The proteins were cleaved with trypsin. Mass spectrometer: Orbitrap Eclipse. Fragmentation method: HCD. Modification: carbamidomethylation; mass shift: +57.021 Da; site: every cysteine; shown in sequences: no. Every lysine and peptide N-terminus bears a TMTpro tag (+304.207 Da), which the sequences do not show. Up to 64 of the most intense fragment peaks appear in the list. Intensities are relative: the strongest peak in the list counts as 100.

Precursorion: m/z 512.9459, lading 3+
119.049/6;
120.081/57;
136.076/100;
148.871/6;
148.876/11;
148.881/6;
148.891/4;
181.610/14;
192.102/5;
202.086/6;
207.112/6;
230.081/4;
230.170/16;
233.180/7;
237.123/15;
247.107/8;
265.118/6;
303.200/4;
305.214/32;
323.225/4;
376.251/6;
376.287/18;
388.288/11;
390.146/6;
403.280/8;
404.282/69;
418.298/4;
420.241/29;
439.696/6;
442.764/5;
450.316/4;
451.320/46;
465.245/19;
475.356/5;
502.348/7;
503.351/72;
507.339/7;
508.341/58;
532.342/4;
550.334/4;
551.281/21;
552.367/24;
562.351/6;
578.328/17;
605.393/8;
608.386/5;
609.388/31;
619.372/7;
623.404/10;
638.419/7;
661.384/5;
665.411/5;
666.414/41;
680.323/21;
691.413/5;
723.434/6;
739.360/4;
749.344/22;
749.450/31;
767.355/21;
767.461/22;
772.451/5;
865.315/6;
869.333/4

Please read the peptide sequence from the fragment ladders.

The neutral mass is 1535.816 Da for the 3+ precursor at m/z 512.9459.

The y series is read from the C-terminus and starts from water plus a proton (19.018):
y1 451.320: +432.302 = K(+304.21)
y2 552.367: +101.047 = T
y3 623.404: +71.037 = A
From: last y ion; to: whole peptide (MH+); difference: 913.42 = a stretch that the mass alone does not identify

b-ion ladder, read starting at the N-terminus, from a single proton (1.007):
b1 420.241: +419.234 = D with the terminal +304.21
b2 551.281: +131.040 = M
b3 680.323: +129.042 = E
b4 767.355: +87.032 = S

b 767.355 plus y 623.404 differs from the neutral mass plus two protons by 147.07 = F

The peptide that matches is DMESFATK, with a calculated mass of 1535.815 Da.

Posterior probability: 99%
Identified fragments:
451.320,y1
552.367,y2
623.404,y3
420.241,b1
551.281,b2
680.323,b3
767.355,b4
605.393,y3-H2O
303.200,y3-H2O(2+)
749.344,b4-H2O
739.360,a4
120.081,F immonium
305.214,intact tag